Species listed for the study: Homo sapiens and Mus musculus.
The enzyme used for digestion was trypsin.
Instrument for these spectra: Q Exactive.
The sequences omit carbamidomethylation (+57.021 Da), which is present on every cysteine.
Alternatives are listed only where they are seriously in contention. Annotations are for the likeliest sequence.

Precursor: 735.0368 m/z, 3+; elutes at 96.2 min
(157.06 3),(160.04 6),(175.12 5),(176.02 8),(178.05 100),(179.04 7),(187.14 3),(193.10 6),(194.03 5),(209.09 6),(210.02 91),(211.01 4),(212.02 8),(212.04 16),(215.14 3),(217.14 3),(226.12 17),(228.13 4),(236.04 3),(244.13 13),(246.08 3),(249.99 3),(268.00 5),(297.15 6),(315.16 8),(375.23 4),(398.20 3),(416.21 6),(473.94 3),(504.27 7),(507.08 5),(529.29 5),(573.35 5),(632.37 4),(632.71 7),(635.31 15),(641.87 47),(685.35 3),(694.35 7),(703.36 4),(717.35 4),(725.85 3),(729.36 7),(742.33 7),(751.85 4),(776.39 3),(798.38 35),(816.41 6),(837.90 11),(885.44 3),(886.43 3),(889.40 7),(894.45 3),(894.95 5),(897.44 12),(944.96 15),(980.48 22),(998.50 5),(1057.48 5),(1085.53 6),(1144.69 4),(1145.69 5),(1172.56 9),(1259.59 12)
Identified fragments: 175.12 y1, 375.23 y3, 504.27 y4, 635.31 y5, 798.38 y6, 897.44 y7, 998.50 y8, 1085.53 y9, 1172.56 y10, 1259.59 y11, 694.35 y12^2, 751.85 y13^2, 837.90 y15^2, 894.45 y16^2, 944.96 y17^2, 980.48 y18^2, 244.13 b2, 315.16 b3, 416.21 b4, 529.29 b5, 816.41 b8, 703.36 b14^2, 685.35 y12-H2O^2, 885.44 y16-H2O^2, 226.12 b2-H2O, 297.15 b3-H2O, 398.20 b4-H2O, 729.36 p-NH3^3, 894.95 y16^2 isotope
Top hit: DKATLTADKSSSTVYMELSR - 99%
Modified residues: none | Elemental formula: C92H155N25O35S | Monoisotopic mass: 2202.0838 Da | Precursor error: +2.2 ppm | Matched intensity: 39% | Bonds covered: 16 of 19 | Observed mass: 2202.089 Da | Order not fixed by the main ion series: D1-K2, T6-A7, L18-S19